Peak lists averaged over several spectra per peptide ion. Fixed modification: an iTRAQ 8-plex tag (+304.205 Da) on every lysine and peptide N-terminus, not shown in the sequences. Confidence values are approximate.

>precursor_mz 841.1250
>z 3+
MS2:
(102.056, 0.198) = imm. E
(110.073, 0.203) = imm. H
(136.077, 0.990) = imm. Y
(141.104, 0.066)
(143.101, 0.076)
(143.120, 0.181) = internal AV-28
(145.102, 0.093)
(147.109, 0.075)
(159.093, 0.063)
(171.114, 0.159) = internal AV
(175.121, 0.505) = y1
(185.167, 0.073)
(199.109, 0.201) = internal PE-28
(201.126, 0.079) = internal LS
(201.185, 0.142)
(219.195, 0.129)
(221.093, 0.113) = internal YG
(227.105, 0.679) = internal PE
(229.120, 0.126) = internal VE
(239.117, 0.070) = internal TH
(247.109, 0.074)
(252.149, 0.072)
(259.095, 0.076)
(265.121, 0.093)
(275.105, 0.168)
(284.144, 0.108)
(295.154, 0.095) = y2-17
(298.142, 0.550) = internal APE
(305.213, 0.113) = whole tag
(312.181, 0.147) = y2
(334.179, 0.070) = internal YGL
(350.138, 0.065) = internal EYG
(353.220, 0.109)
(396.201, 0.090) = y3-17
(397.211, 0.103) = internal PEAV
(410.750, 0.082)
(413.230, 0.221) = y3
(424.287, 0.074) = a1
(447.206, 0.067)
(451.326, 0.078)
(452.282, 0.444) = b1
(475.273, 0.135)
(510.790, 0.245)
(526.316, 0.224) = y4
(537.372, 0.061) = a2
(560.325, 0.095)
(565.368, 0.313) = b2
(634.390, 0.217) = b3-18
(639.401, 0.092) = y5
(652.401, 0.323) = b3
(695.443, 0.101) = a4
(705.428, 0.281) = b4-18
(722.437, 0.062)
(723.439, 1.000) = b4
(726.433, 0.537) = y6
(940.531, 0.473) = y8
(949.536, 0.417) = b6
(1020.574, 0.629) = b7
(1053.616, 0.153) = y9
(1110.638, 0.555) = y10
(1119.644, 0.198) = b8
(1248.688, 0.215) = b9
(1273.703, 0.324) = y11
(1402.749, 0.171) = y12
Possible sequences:
1. FLSAPEAVEYGLVDSILTHR, 99%
Modified residues: only the fixed ones | Elemental formula: C108[13C]7H181N28[15N]O34 | Calculated mass: 2520.3531 Da | Bonds covered: 17 of 19 | From protein: ATP-dependent Clp protease proteolytic subunit (clpP, P0A6G7) | Organism: Escherichia coli | Order not shown by the fragments: P5-E6, V13-D14

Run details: Taxon: Escherichia coli. Fragmentation mode: HCD.